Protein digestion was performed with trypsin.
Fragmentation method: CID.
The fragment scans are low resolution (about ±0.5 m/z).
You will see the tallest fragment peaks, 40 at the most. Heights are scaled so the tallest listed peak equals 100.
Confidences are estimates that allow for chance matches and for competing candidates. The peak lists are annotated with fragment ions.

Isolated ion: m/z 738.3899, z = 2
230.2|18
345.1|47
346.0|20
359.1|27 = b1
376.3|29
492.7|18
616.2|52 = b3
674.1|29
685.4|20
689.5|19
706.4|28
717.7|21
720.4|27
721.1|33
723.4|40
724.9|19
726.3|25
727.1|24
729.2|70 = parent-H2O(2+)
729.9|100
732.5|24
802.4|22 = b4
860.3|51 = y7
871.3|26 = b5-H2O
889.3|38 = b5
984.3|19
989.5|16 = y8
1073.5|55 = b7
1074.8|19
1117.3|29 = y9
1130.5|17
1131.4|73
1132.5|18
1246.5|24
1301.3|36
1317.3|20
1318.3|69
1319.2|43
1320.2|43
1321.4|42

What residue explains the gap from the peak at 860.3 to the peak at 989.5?
That is a gap of 129.2, so it matches glutamate (E) (residue mass 129.0).

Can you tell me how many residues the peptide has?
10 amino acid residues.

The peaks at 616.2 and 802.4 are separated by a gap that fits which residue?
The difference is 186.2, which corresponds to tryptophan (W), residue mass 186.1.

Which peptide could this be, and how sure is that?
(tmt)-EQEWSLAVER
Confidence in the match: 0.99

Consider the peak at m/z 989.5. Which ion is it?
It is y8 at m/z 989.5: the last 8 residues (EWSLAVER), charge 1+.

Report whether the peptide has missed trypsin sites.
None.